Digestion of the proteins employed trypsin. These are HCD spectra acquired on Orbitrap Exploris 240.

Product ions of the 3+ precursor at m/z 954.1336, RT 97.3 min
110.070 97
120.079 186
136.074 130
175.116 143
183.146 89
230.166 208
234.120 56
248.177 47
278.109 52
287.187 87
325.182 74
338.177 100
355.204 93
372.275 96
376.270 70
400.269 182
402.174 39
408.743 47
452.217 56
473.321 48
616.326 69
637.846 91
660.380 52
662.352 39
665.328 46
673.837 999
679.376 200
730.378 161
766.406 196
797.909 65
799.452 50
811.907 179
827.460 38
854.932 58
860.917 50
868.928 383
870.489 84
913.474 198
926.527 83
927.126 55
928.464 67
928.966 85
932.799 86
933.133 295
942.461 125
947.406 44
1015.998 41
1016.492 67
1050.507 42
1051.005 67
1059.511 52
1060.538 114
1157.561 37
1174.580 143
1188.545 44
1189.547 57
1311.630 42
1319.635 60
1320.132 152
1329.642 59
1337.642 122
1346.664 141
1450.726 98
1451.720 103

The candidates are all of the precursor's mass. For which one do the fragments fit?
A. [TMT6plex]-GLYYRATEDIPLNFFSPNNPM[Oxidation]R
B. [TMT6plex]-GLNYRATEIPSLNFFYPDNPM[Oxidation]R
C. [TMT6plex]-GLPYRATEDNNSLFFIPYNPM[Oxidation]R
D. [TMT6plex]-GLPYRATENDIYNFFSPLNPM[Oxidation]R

Best fit: D
Number of matched b and y ions: 3 for A, 3 for B, 7 for C and 14 for D.

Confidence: near certain
Fragment assignments:
y1 175.116
b1 287.187
b2 400.269
b4 660.380
b5²⁺ 408.743
b9²⁺ 616.326
b10 1346.664
b10²⁺ 673.837
b11²⁺ 730.378
b12²⁺ 811.907
b13²⁺ 868.928
b14²⁺ 942.461
b15²⁺ 1015.998
b16²⁺ 1059.511
y3-CH4SO 355.204
y3-NH3 402.174
y6-CH4SO 679.376
y7-CH4SO 766.406
y8-CH4SO 913.474
y9-CH4SO 1060.538
y10-CH4SO 1174.580
y11-CH4SO 1337.642
y12-CH4SO 1450.726
b5-NH3 799.452
b6-NH3 870.489
b10-NH3 1329.642
b10-NH3²⁺ 665.328
b16-H2O²⁺ 1050.507
b16-NH3²⁺ 1051.005
a2 372.275
prec-CH4SO³⁺ 932.799
int YN 278.109
int PLN 325.182
imm F 120.079
imm Y 136.074
tag ion 230.166
b15²⁺ 13C 1016.492
y12-CH4SO 13C 1451.720